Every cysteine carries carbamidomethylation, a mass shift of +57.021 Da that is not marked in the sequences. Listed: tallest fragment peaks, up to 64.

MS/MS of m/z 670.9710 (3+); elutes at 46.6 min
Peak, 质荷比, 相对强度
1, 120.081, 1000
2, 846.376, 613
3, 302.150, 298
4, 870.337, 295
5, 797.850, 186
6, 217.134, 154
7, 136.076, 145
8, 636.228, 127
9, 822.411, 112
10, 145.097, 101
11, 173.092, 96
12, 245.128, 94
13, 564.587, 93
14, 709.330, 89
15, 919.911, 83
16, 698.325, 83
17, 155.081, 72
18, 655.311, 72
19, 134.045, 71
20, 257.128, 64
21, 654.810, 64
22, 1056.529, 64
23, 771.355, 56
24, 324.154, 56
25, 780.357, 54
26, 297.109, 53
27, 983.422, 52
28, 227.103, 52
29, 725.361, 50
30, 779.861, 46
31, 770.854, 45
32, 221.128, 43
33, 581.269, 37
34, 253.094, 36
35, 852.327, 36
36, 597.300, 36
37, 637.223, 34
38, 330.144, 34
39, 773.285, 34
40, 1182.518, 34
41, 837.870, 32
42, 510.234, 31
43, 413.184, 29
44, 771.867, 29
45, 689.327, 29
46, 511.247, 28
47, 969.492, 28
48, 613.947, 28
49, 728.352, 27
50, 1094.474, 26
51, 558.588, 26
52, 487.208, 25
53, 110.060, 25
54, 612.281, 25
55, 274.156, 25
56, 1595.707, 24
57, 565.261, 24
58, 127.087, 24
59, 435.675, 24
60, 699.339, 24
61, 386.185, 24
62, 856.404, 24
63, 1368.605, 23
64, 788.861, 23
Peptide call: ATFPPEWAQLPHHDSYD (prob. 99%)
Modified residues: none
Formula: C93H123N23O28
Calculated mass: 2009.8908 Da
Precursor error: +0.2 ppm
Backbone bonds with an ion: 11 of 16
Residues whose order the peaks leave open: A1-T2, P5-E6, A8-Q9, H13-S15
Assigned peaks:
134.045: y1
297.109: y2
636.228: y5
773.285: y6
870.337: y7
435.675: y7²⁺
983.422: y8
1182.518: y10
1368.605: y11
797.850: y13²⁺
846.376: y14²⁺
564.587: y14³⁺
919.911: y15²⁺
173.092: b2
852.327: y7-H2O
837.870: y14-NH3²⁺
155.081: b2-H2O
302.150: b3-H2O
145.097: a2
217.134: internal FP-CO
227.103: internal PE
245.128: internal FP
253.094: internal HD
324.154: internal PPE
386.185: internal WAQ
413.184: internal PEW
487.208: internal PHHD
510.234: internal PPEW
581.269: internal PPEWA
612.281: internal PEWAQ
709.330: internal PPEWAQ
725.361: internal PEWAQL
120.081: immonium F
136.076: immonium Y

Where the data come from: This one is from Homo sapiens. The experiment used HCD for fragmentation.